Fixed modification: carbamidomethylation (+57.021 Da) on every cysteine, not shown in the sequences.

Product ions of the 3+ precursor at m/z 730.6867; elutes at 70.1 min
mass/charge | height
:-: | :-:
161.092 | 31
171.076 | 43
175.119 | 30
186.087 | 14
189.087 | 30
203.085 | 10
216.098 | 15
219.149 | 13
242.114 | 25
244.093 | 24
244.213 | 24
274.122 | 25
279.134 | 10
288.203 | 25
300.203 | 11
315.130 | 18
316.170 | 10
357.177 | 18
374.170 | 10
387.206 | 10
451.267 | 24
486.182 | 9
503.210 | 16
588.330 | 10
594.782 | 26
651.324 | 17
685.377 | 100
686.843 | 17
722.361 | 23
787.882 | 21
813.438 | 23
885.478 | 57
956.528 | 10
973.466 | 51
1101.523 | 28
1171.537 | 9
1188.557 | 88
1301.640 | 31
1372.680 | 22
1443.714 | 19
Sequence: TSANELMAALSQCQPHYIR (confidence 0.99)
Modified residues: only the fixed ones
Chemical formula: C92H148N28O30S2
Intensity explained: 88%
Backbone bonds with an ion: 16 of 18
Protein: Unconventional myosin IB (EHI_110810, C4LUC7)
Position in protein: 584-602
Protein's organism: Entamoeba histolytica
Fragment ions: {"161.092": "a2", "171.076": "b2-H2O", "175.119": "y1", "186.087": "internal-AN", "189.087": "b2", "203.085": "internal-MA", "216.098": "internal-SQ", "242.114": "b3-H2O", "244.093": "internal-NE", "274.122": "internal-MAA", "288.203": "y2", "315.130": "internal-ANE", "316.170": "internal-LMA", "357.177": "internal-NEL", "374.170": "b4", "387.206": "internal-LMAA", "451.267": "y3", "486.182": "b5-NH3", "503.210": "b5", "588.330": "y4", "594.782": "y9²⁺", "651.324": "y10²⁺", "685.377": "y5", "686.843": "y11²⁺", "722.361": "y12²⁺", "787.882": "y13²⁺", "813.438": "y6", "973.466": "y7", "1101.523": "y8", "1171.537": "y9-NH3", "1188.557": "y9", "1301.640": "y10", "1372.680": "y11", "1443.714": "y12"}

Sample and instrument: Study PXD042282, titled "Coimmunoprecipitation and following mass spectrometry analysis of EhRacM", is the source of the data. Sample species: Entamoeba histolytica HM-1:IMSS. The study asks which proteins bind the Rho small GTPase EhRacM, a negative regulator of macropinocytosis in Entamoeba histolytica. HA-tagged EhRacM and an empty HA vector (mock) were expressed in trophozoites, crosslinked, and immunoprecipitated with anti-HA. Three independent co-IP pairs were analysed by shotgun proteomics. The sample: strain: HM-1:IMSS; material: trophozoites; genotype: empty vector (pEhEx-HA mock); treatment: DSP crosslinking; medium: BIS medium; extract: anti-HA co-immunoprecipitation eluate. The protein sample was treated with trypsin for digestion. Spectra from Orbitrap Fusion Lumos.